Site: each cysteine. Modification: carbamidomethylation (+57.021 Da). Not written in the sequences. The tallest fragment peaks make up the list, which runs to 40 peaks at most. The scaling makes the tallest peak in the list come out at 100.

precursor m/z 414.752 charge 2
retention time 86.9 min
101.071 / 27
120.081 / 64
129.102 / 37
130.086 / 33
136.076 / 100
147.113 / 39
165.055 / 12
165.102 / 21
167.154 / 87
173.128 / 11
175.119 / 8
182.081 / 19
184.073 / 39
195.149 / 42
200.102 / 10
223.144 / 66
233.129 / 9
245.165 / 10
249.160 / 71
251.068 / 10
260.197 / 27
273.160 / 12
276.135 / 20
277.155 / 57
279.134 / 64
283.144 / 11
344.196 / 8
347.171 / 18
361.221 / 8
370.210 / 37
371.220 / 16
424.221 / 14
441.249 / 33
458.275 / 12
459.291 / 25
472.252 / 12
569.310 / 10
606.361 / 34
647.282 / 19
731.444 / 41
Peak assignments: y1 = 147.113, b3 = 370.210, y1-H2O = 129.102, b4 = 441.249, y1-NH3 = 130.086, a1 = 101.071, y2 = 260.197, y4 = 459.291, b4-NH3 = 424.221, b5 = 569.310
Plausible peptides:
1) QLQAQLK | fairly high, 95%
PTMs: none; Explained intensity: 24%; Bonds covered: 4 of 6; Protein match: STI1 domain-containing protein (D9Q98_001156, A0A9D4TZP3); Order not shown by the fragments: Q1-Q3

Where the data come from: This sample is of Chlorella vulgaris origin. The sample: material: whole cells; treatment: spark discharge; extract: pellet; time: directly processed. Digestion protease: trypsin. Fragmentation was carried out by HCD, with Q Exactive as the instrument.